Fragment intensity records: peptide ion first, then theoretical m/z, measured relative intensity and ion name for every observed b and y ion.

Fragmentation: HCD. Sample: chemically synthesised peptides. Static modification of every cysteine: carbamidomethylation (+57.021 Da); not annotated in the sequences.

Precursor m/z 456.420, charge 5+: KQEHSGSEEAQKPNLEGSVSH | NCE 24
486.2307=100 y5+, 555.2726=69 b15+++, 517.5780=53 b14+++, 506.7202=39 b9++, 156.0768=38 y1+, 243.1088=31 y2+, 606.2680=25 b11++, 442.1989=21 b8++, 542.2387=17 b10++, 342.1772=14 y3+,
615.2733=14 y6+, 429.2092=12 y4+, 447.2127=8 b12+++, 523.2623=7 b4+, 775.8633=7 b14++, 215.1082=7 y4++, 243.6190=6 y5++, 534.2776=5 y10++, 617.2940=4 b17+++, 377.6776=4 b7++,
470.2302=3 y9++, 832.4053=3 b15++, 361.8282=2 b10+++, 670.3155=2 b12++, 479.5637=2 b13+++

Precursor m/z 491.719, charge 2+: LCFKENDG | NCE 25
709.3151=100 y6+, 274.1220=52 b2+, 869.3458=42 y7+, 435.1765=22 y7++, 454.2025=18 b7++, 562.2467=13 y5+, 191.0663=9 y2+, 792.3709=5 b6+, 421.1904=4 b3+, 434.1518=3 y4+,
678.3279=3 b5+, 305.1092=2 y3+, 396.6891=2 b6++, 907.3978=1 b7+, 355.1612=1 y6++, 549.2853=1 b4+, 339.6676=1 b5++

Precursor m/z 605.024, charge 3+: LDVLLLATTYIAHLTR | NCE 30
328.1867=100 b3+, 229.1183=69 b2+, 597.3467=60 y5+, 710.4308=41 y6+, 873.4941=38 y7+, 526.3096=35 y4+, 441.2708=32 b4+, 1146.6266=27 y10+, 974.5418=26 y8+, 1075.5895=25 y9+,
573.8170=23 y10++, 630.3589=20 y11++, 554.3548=15 b5+, 276.1666=13 y2+, 538.2984=12 y9++, 389.2507=11 y3+, 686.9010=11 y12++, 175.1190=11 y1+, 1259.7107=8 y11+, 487.7745=5 y8++,
437.2507=5 y7++, 355.7190=3 y6++

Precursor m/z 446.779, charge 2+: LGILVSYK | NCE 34
779.4662=100 y7+, 609.3607=87 y5+, 397.2082=82 y3+, 496.2766=67 y4+, 147.1128=65 y1+, 284.1969=52 b3+, 310.1761=41 y2+, 171.1128=38 b2+, 722.4447=23 y6+

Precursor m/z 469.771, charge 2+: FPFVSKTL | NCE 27
396.2367=100 y7++, 694.4134=34 y6+, 245.1284=23 b2+, 547.3450=18 y5+, 448.2766=16 y4+, 791.4662=12 y7+, 233.1496=8 y2+, 392.1969=6 b3+, 132.1019=5 y1+, 706.3923=4 b6+,
361.2445=4 y3+, 491.2653=3 b4+, 347.7103=3 y6++, 404.2236=2 b7++, 578.2973=2 b5+, 807.4399=2 b7+

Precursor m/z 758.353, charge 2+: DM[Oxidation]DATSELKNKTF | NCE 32
378.0966=100 b3+, 263.0696=64 b2+, 267.1339=35 y2+, 675.8139=33 b12++, 449.1337=32 b4+, 1067.5731=31 y9+, 637.3668=28 y5+, 966.5255=28 y8+, 750.4509=18 y6+, 509.2718=18 y4+,
1253.6372=16 y11+, 395.2289=15 y3+, 550.1813=14 b5+, 166.0863=11 y1+, 1138.6102=10 y10+, 879.4935=9 y7+, 700.8400=8 y12++, 627.3223=8 y11++, 569.8088=7 y10++, 1121.4779=6 b10+,
766.2560=4 b7+, 1249.5729=4 b11+, 625.2901=4 b11++, 534.2902=3 y9++, 879.3400=3 b8+, 483.7664=2 y8++, 440.2504=2 y7++, 637.2134=2 b6+, 1007.4350=1 b9+

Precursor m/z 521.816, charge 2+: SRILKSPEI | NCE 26
456.2691=100 b8++, 358.1973=61 y3+, 598.4035=55 b5+, 685.4355=49 b6+, 445.2293=29 y4+, 391.7478=19 b7++, 470.3085=17 b4+, 573.3243=6 y5+, 799.4924=5 y7+, 244.1404=5 b2+,
911.5309=4 b8+, 132.1019=3 y1+, 261.1445=2 y2+, 357.2245=2 b3+

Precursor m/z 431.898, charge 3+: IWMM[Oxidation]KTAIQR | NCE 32
588.3464=100 y5+, 716.4413=80 y6+, 487.2987=49 y4+, 497.7623=42 y8++, 175.1190=39 y1+, 590.8019=29 y9++, 416.2616=23 y3+, 303.1775=19 y2+, 863.4767=18 y7+, 300.1707=15 b2+,
358.7243=12 y6++, 994.5172=5 y8+, 706.3415=2 b5+

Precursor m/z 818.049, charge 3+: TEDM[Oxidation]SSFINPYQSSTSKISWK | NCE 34
1023.5469=100 y9+, 346.1245=100 b3+, 231.0975=87 b2+, 420.2242=85 y3+, 706.3644=84 y12++, 1411.7216=81 y12+, 147.1128=71 y1+, 1151.6055=54 y10+, 533.3082=44 y4+, 1314.6688=43 y11+,
936.5149=38 y8+, 763.3859=24 y13++, 333.1921=24 y2+, 1525.7645=23 y13+, 849.4828=23 y7+, 814.2924=22 b7+, 748.4352=19 y6+, 661.4032=17 y5+

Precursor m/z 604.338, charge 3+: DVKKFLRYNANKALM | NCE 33
150.0583=100 y1+, 774.9359=89 b13++, 263.1424=88 y2+, 734.9083=63 y12++, 739.4174=53 b12++, 670.8608=52 y11++, 675.3699=31 b11++, 798.9557=28 y13++, 618.3484=19 b10++, 618.3610=19 b5+,
597.3266=17 y10++, 525.8083=16 b8++, 215.1026=11 b2+

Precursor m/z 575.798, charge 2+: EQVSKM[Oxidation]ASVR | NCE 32
258.1085=100 b2+, 794.4189=96 y7+, 893.4873=69 y8+, 579.2919=47 y5+, 447.2473=38 y8++, 432.2565=31 y4+, 397.7131=28 y7++, 175.1190=27 y1+, 707.3868=25 y6+, 361.2194=16 y3+,
511.2766=16 y9++, 357.1768=13 b3+, 354.1971=8 y6++, 274.1874=4 y2+, 976.4768=2 b9+

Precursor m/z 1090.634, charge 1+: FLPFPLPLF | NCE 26
830.4811=100 y7+, 586.3599=81 y5+, 376.2231=65 y3+, 715.4178=41 b6+, 358.2125=12 b3+, 602.3337=12 b5+, 925.5546=10 b8+, 505.2809=7 b4+, 733.4283=6 y6+, 812.4705=5 b7+,
261.1598=4 b2+, 943.5651=3 y8+, 489.3072=2 y4+, 279.1703=1 y2+